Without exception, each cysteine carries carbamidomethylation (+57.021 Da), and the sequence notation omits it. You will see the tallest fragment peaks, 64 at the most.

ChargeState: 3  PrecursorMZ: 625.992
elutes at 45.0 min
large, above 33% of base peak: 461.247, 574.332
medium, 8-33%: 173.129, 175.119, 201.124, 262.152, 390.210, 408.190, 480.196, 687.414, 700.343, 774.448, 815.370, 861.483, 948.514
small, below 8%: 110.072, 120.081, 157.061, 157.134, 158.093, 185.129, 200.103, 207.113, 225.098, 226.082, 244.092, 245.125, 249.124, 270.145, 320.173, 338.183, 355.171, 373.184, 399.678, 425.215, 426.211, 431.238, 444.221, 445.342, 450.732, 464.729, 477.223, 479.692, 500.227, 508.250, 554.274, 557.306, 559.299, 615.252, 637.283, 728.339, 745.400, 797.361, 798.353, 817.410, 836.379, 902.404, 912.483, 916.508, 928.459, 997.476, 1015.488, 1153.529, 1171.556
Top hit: SIHSFQDLSSSILAQSR [0.99]
Modifications: none
Calculated mass: 1874.9486 Da
Cleavages seen: 14 of 16
Source protein: Perilipin-3 (PLIN3, O60664)
Taxon: Homo sapiens
Observed mass: 1874.954 Da
Stretches of unproven order: S1-I2, F5-Q6
Interpreted peaks:
175.12	y1
262.15	y2
390.21	y3
461.25	y4
574.33	y5
687.41	y6
774.45	y7
861.48	y8
948.51	y9
201.12	b2
338.18	b3
425.22	b4
700.34	b6
815.37	b7
408.19	b7²⁺
928.46	b8
464.73	b8²⁺
1015.49	b9
508.25	b9²⁺
158.09	y1-NH3
245.13	y2-NH3
373.18	y3-NH3
444.22	y4-NH3
557.31	y5-NH3
320.17	b3-H2O
554.27	b5-H2O
797.36	b7-H2O
399.68	b7-NH3²⁺
997.48	b9-H2O
173.13	a2
157.13	internal-LA-CO
185.13	internal-LA
200.10	internal-AQ
225.10	internal-HS
244.09	internal-QD
500.23	internal-HSFQ
110.07	immonium H
120.08	immonium F

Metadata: Species sampled: Homo sapiens. Peptide fragmentation: HCD.